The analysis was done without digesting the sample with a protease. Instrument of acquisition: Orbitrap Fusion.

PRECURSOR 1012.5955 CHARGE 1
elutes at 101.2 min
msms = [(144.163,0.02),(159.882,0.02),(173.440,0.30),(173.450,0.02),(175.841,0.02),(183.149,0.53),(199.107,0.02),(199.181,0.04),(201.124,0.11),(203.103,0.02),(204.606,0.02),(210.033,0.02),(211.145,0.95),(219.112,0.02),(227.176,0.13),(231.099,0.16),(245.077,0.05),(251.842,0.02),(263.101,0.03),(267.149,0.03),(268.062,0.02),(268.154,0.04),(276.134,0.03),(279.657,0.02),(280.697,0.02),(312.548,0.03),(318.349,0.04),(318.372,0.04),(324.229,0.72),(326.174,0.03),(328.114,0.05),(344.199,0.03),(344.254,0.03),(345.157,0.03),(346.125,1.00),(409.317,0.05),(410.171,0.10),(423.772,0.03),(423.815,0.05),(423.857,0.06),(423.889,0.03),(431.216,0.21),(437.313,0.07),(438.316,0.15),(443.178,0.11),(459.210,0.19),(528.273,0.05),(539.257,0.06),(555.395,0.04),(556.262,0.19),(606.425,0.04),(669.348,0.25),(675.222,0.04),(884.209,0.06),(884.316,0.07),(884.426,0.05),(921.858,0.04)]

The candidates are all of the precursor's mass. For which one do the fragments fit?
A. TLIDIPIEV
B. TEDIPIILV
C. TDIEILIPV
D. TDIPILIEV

TEDIPIILV, listed as B.

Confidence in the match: 98%
Peak identities: b3 (346.125); int. IPI (324.229); b6 (669.348); a4 (431.216); b5 (556.262); b4 (459.210); b2 (231.099); int. IPII (437.313); int. DIP (326.174); y3 (344.254); a2 (203.103)